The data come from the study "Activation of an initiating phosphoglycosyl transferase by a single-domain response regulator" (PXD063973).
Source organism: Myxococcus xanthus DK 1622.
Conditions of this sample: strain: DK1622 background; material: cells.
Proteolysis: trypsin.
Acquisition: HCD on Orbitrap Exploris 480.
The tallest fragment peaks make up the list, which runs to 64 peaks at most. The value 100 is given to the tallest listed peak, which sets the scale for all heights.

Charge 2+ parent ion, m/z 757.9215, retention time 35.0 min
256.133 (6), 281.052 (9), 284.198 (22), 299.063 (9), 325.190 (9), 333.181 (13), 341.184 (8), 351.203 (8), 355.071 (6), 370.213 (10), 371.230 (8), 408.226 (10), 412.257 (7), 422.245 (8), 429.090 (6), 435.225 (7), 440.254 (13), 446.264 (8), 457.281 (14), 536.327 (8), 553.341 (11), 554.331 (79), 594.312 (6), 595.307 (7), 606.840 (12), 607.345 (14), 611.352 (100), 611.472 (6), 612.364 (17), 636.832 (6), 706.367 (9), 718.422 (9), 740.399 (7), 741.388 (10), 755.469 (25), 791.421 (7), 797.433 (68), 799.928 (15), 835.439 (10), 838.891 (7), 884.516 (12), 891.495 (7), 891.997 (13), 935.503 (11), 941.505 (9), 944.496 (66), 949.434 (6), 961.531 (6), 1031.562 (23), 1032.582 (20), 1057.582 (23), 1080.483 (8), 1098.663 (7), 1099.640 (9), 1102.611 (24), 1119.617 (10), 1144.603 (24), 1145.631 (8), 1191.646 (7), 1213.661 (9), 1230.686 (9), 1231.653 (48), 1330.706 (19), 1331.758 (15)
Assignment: AIVSSLFWGPPGVGK
Reliability: secure, 99%
Mods: none
Molecular formula: C73H111N17O18
Calculated mass: 1513.8293 Da
Precursor mass error: -0.6 ppm
Intensity explained: 54%
Cleavages seen: 9 of 14
Protein match: Replication-associated recombination protein A (MXAN_2846, Q1D8G6)
Protein's organism: Myxococcus xanthus
Order taken from the database: A1-I2, P11-K15
Peak assignments:
b3: 284.20
internal PPGV: 351.20
b4: 371.23
internal PPGVG: 408.23
internal SSLF: 435.23
b5-18: 440.25
y5: 457.28
b6-18: 553.34
y6: 554.33
y7: 611.35
b7: 718.42
y8: 797.43
y9: 944.50
b9: 961.53
y10: 1057.58
y11: 1144.60
y12-18: 1213.66
y12: 1231.65
y13: 1330.71
Probably co-isolated: LGIQAFEPVLIEGK, charge 2, m/z 757.43; its peaks: b4 412.26, y4 446.26, y7 755.47, y8 884.52, y10 1102.61